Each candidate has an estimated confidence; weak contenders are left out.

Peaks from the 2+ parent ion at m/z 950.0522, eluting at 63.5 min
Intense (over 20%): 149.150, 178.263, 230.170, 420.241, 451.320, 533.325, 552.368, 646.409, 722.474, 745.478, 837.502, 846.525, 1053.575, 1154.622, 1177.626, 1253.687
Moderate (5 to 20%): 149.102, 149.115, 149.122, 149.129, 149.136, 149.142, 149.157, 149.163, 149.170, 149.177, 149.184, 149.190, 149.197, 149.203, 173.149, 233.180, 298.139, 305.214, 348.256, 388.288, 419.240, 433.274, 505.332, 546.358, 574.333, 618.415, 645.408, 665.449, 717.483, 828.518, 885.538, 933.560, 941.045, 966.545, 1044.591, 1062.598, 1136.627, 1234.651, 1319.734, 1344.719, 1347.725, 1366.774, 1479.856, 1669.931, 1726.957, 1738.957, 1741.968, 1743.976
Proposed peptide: (tmtpro)-DILVTSEDGITK(tmtpro) [high]
Chemical formula: C71[13C]14H145N15[15N]4O28 | Error: +2.2 ppm | Intensity explained: 68% | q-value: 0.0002 | Measured neutral mass: 1898.090 Da | Order not shown by the fragments: none
Annotated peaks: 420.241 is b1; 646.409 is b3; 533.325 is b2; 745.478 is b4; 722.474 is y4; 552.368 is y2; 1154.622 is y8; 451.320 is y1; 1177.626 is b8; 837.502 is y5; 1053.575 is y7; 846.525 is b5; 1253.687 is y9; 305.214 is intact tag; 1234.651 is b9; 618.415 is a3; 1347.725 is b10; 1366.774 is y10; 505.332 is a2; 717.483 is a4; 966.545 is y6; 1044.591 is b7-H2O; 828.518 is b5-H2O; 1062.598 is b7; 941.045 is precursor-H2O++; 665.449 is y3; 1319.734 is a10; 933.560 is b6; 1479.856 is y11

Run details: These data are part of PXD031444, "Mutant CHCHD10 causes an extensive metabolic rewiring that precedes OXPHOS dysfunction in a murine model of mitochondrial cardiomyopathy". Organism of origin: Mus musculus. Sample details: material: heart. Digested with trypsin. Measured on Orbitrap Fusion Lumos (HCD).